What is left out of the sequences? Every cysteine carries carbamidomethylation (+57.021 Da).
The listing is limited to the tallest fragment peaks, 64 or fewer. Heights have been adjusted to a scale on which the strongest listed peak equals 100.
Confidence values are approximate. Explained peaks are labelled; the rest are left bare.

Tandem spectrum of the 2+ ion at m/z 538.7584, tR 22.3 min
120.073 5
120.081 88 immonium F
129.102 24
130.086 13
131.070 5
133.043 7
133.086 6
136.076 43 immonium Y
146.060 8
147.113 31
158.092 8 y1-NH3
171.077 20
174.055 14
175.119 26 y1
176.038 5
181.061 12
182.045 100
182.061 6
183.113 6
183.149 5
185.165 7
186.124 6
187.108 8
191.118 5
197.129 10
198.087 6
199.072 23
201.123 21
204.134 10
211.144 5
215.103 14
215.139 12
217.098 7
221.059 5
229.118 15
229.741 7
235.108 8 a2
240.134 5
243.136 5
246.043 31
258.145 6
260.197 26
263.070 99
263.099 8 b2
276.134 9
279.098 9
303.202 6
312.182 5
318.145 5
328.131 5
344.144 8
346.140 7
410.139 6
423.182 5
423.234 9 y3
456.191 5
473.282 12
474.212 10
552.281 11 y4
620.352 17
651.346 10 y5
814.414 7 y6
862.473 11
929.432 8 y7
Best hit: FDYVEFTR (good, 90%)
Modified residues: none
Chemical formula: C51H69N11O15
Calculated monoisotopic mass: 1075.4975 Da
Matched intensity: 24%
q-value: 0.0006
Protein's organism: Homo sapiens
Cleavage: one end was not made by the enzyme

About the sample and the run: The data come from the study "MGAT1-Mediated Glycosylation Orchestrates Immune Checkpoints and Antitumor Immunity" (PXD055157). Sample origin: Homo sapiens. Sample details: strain: MDA-MB-468; material: cell lysate; extract: anti-Flag immunopurification, on-bead digest. The protease used was trypsin. MS2 spectra: HCD, acquired on Q Exactive Plus.